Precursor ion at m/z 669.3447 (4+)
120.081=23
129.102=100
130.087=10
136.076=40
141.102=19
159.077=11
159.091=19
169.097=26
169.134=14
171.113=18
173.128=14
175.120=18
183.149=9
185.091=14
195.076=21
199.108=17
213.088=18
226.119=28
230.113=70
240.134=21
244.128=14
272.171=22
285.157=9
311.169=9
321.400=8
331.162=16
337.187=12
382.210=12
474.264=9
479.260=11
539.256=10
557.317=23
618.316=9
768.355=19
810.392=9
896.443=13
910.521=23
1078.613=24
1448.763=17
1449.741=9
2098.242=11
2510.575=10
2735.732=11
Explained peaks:
- 159.091: immonium W
- 175.120: y1
- 213.088: b2-NH3
- 230.113: b2
- 240.134: internal PAA
- 272.171: y2
- 285.157: internal AAAA
- 311.169: internal PAAA
- 331.162: b3
- 337.187: internal PPAA
- 382.210: internal PAAAA
- 479.260: internal PPAAAA
- 557.317: y4
- 896.443: b10
- 910.521: y7
- 1078.613: y9
- 1448.763: y13
Candidates:
1. TQTPPAAAASSDKPEGSPAPQKWVPR (0.90)
PTMs: none | Formula: C117H184N34O38 | Error: -0.5 ppm | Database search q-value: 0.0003 | Protein match: Eukaryotic translation initiation factor 3 subunit A (TIF32, A0AAN4TEY9)

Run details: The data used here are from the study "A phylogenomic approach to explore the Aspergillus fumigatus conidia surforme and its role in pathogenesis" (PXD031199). Conditions of this sample: material: conidial surface peptides (trypsin shaving); medium: potato dextrose agar. Enzymatic digestion was performed using trypsin. Measurements were performed with Q Exactive HF as the instrument.